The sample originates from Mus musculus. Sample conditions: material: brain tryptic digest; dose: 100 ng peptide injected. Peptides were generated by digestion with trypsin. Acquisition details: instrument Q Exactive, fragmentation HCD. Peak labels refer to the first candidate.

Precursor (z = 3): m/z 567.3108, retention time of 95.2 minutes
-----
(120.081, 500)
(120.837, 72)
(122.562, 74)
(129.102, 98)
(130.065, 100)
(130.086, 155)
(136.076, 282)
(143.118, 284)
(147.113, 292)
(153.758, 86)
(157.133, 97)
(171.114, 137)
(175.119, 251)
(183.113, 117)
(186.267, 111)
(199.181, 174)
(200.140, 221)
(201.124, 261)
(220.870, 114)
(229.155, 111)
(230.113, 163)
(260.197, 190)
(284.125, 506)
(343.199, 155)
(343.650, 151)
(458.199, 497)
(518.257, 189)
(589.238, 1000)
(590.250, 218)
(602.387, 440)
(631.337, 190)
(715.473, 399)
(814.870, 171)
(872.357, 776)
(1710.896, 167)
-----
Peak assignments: y(1)+ +K = 147.113 | y(2)+ +L = 260.197 | y(5)+ +TQI = 602.387 | y(6)+ +L = 715.473 | b(4)+ = 458.199 | b(5)+ +M = 589.238 | b(6)++ +P = 343.650 | b(8)+ +AD = 872.357 | y(1)-H2O+ = 129.102 | y(1)-NH3+ = 130.086 | TQ internal = 230.113 | PAD internal = 284.125 | LTQ internal = 343.199
Peptide call: RGEDMPADILTQILK (99%)
Elemental formula: C73H126N20O24S
Mass error: +7.7 ppm
Protein: Cholesterol 24-hydroxylase (Cyp46a1, Q9WVK8)
Position in protein: 267-281
Taxon: Mus musculus
Measured neutral mass: 1698.911 Da
Residues the ladder does not order: R1-D4, A7-D8, T11-I13